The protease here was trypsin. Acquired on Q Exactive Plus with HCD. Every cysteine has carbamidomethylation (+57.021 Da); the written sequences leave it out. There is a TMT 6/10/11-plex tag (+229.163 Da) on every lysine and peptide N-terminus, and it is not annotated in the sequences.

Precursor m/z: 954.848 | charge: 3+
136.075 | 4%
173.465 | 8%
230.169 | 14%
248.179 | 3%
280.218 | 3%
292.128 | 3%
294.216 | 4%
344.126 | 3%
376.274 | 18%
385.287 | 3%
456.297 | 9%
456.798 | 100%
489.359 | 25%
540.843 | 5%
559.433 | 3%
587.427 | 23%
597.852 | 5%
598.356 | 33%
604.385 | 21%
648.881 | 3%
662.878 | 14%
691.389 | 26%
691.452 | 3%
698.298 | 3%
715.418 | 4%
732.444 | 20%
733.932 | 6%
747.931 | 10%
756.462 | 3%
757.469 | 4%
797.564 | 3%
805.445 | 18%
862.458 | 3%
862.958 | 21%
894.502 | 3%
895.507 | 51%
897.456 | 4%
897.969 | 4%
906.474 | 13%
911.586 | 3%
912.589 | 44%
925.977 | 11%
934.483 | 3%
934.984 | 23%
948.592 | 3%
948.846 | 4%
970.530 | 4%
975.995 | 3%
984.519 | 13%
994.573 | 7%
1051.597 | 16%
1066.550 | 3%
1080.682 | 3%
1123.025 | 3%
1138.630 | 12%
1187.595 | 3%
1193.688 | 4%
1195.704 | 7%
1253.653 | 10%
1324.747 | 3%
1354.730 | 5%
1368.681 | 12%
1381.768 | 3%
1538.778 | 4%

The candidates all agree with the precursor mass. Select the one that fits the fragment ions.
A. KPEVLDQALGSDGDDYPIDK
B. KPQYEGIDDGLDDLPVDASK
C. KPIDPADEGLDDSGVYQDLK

C

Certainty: 99%
Labelled peaks: Y immonium = 136.075, whole tag = 230.169, internal-YQ = 292.128, b1(2+) = 294.216, y1 = 376.274, b4(2+) = 456.798, y2 = 489.359, b6(2+) = 540.843, a1 = 559.433, b1 = 587.427, b7(2+) = 598.356, y3 = 604.385, b8(2+) = 662.878, b9(2+) = 691.389, y4-17 = 715.418, y4 = 732.444, b10(2+) = 747.931, b3 = 797.564, b11(2+) = 805.445, b12(2+) = 862.958, y5 = 895.507, b13(2+) = 906.474, b4 = 912.589, b14-18(2+) = 925.977, b14(2+) = 934.984, precursor-18(3+) = 948.846, b15(2+) = 984.519, y6 = 994.573, y7 = 1051.597, b6 = 1080.682, y8 = 1138.630, b18(2+) = 1187.595, b7 = 1195.704, y9 = 1253.653, b8 = 1324.747, y10 = 1368.681, b9 = 1381.768, y12 = 1538.778